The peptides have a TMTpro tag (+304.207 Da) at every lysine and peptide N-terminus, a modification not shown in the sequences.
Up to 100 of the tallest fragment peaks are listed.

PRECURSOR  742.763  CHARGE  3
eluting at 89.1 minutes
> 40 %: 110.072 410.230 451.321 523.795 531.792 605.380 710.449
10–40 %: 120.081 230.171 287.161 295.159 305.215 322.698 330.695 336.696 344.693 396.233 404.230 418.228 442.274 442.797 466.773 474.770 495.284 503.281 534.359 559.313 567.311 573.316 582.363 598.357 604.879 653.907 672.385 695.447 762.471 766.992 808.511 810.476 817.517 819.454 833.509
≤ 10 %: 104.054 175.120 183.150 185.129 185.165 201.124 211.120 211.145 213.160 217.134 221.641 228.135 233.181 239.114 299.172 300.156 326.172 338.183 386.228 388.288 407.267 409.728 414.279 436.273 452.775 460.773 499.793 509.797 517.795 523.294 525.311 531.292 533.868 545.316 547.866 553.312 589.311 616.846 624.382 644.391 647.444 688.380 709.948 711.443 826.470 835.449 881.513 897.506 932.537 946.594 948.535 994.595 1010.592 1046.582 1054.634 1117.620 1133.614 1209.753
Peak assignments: y1 +K = 451.321, y2 +M(ox) = 598.357, y3 +I = 711.443, y4 +D = 826.470, y5 +A = 897.506, y6 +L = 1010.592, b1 +H = 442.274, b1(2+) = 221.641, b2 +M = 573.316, b2(2+) = 287.161, b3 +V = 672.385, b3(2+) = 336.696, b4 +F = 819.454, b4(2+) = 410.230, b5 +L = 932.537, b5(2+) = 466.773, b6(2+) +G = 495.284, b7 +G = 1046.582, b7(2+) = 523.795, b8 +A = 1117.620, b8(2+) = 559.313, y2-CH4SO = 534.359, y3-CH4SO = 647.444, y4-CH4SO = 762.471, y5-CH4SO = 833.509, y6-CH4SO = 946.594, a1 = 414.279, a2 = 545.316, a3 = 644.391, int LGG = 228.135, int LGGA = 299.172, int LAD = 300.156, imm. M = 104.054, imm. H = 110.072, imm. F = 120.081, tag ion = 305.215
Putative IDs:
  HMVFLGGAVLADIM(ox)K - moderate, 75%
  HM(ox)VFLGGAVLADIMK - very weak, 20%
Organism: Mus musculus

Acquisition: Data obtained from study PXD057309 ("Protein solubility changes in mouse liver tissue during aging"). Organism of origin: Mus musculus. The sample was digested using trypsin. The measurements used Orbitrap Exploris 480 as the mass spectrometer and HCD for fragmentation.